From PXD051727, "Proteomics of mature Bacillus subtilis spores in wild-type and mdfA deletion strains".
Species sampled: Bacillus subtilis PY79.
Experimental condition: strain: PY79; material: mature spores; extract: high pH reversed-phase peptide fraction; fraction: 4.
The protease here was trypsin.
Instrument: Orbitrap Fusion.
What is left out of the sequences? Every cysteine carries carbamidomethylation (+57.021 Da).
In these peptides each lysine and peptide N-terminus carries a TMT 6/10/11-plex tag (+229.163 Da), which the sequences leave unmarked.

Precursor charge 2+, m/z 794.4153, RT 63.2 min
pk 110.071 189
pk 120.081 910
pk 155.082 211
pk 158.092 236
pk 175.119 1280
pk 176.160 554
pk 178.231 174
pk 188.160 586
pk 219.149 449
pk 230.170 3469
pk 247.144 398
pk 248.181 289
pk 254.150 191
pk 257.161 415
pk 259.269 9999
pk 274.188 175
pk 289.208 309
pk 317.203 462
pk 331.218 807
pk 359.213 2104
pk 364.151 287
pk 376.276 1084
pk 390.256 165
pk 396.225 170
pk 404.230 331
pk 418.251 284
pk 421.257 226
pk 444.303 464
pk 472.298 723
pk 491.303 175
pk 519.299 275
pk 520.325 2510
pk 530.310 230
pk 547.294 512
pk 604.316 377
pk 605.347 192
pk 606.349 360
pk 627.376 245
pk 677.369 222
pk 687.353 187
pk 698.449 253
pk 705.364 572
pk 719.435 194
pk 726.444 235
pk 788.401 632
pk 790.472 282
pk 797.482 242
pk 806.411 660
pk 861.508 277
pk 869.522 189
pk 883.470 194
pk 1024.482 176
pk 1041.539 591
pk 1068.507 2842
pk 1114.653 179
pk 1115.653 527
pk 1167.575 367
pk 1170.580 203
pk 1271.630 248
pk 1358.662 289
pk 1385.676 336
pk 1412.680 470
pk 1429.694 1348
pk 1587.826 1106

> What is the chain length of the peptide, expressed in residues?
A total of 12 residues.

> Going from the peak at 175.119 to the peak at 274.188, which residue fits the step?
The observed gap, 99.069, agrees with the residue mass of valine (V), 99.068.

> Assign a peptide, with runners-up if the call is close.
STEGTTFDVFVR
Confidence: very high
Competing matches: none

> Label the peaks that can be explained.
120.081 is imm F, 158.092 is y1-NH3+, 175.119 is y1+, 230.170 is intact tag, 257.161 is y2-NH3+, 274.188 is y2+, 289.208 is a1+, 317.203 is b1+, 364.151 is TFD internal, 390.256 is a2+, 404.230 is y3-NH3+, 418.251 is b2+, 421.257 is y3+, 519.299 is a3+, 520.325 is y4+, 547.294 is b3+, 604.316 is b4+, 677.369 is a5+, 687.353 is b5-H2O+, 705.364 is b5+, 788.401 is b6-H2O+, 806.411 is b6+, 883.470 is y7+, 1041.539 is y9+, 1068.507 is b8+, 1167.575 is b9+, 1170.580 is y10+, 1271.630 is y11+, 1587.826 is precursor+

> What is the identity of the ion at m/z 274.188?
That's y2+ at m/z 274.188, in other words the last 2 residues (VR), charge 1+.

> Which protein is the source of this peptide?
UDP-N-acetylmuramate--L-alanine ligase (murC, P40778), residues 237 to 248.

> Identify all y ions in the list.
y1, y2, y3, y4, y7, y9, y10 and y11.

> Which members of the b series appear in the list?
b1, b2, b3, b4, b5, b6, b8 and b9.